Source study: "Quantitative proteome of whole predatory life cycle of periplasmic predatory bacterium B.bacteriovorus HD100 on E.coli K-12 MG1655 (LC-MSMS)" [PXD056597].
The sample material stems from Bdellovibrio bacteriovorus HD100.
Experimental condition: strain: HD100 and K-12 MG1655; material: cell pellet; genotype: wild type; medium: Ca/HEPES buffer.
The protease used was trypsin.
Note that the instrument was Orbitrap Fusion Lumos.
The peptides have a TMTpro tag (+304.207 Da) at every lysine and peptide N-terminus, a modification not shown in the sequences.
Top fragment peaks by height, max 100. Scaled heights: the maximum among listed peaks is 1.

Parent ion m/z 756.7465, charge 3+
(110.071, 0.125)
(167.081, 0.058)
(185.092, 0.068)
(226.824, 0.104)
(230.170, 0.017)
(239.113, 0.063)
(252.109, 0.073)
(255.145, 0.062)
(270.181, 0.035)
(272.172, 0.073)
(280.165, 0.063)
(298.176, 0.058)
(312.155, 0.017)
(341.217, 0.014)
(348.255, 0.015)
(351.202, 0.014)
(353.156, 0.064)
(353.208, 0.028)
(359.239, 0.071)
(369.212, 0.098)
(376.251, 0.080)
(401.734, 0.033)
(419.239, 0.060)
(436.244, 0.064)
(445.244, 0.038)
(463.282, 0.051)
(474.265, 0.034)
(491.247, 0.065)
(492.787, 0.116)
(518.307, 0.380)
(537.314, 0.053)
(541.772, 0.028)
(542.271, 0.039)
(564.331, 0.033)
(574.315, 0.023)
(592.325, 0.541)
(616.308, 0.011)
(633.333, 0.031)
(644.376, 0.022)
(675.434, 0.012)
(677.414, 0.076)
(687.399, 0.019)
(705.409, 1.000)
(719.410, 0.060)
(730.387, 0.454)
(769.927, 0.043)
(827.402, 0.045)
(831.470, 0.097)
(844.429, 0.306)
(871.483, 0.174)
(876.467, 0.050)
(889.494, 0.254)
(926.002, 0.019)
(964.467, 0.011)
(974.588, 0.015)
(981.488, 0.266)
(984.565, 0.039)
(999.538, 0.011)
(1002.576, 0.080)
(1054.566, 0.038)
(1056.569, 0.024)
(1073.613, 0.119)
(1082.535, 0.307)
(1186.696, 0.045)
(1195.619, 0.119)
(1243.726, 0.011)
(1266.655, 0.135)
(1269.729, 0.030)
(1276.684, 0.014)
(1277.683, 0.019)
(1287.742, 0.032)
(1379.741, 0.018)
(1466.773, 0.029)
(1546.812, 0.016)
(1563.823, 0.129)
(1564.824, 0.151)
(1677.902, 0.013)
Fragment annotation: 272.172 -> y2 +PR, 419.239 -> y3 +F, 518.307 -> y4 +V, 633.333 -> y5 +D, 730.387 -> y6 +P, 844.429 -> y7 +N, 981.488 -> y8 +H, 491.247 -> y8^2+, 1082.535 -> y9 +T, 541.772 -> y9^2+, 1195.619 -> y10 +I, 1266.655 -> y11 +A, 1379.741 -> y12 +I, 1466.773 -> y13 +S, 1563.823 -> y14 +P, 376.251 -> b1 +A, 463.282 -> b2 +S, 592.325 -> b3 +E, 705.409 -> b4 +I, 889.494 -> b6 +PS, 1002.576 -> b7 +I, 1073.613 -> b8 +A, 1186.696 -> b9 +I, 1287.742 -> b10 +T, 769.927 -> b12^2+ +HN, 255.145 -> y2-NH3, 616.308 -> y5-NH3, 827.402 -> y7-NH3, 964.467 -> y8-NH3, 574.315 -> b3-H2O, 687.399 -> b4-H2O, 871.483 -> b6-H2O, 984.565 -> b7-H2O, 1269.729 -> b10-H2O, 348.255 -> a1, 564.331 -> a3, 677.414 -> a4, 974.588 -> a7, 167.081 -> int(PS-H2O), 185.092 -> int(PS), 239.113 -> int(TH), 252.109 -> int(HN), 280.165 -> int(IPS-H2O), 298.176 -> int(IPS), 312.155 -> int(PDV), 353.156 -> int(THN), 369.212 -> int(PSIA), 110.071 -> immonium H, 1564.824 -> y14 M+1
Sequence: ASEIPSIAITHNPDVFPR
How sure: high, 99%
Alternatives: none found
Calculated mass: 2267.2235 Da; Protein match: Phosphoesterase (Bd3503, Q6MHN7); Residues: 181-198; Taxon: Bdellovibrio bacteriovorus; Order not shown by the fragments: P17-R18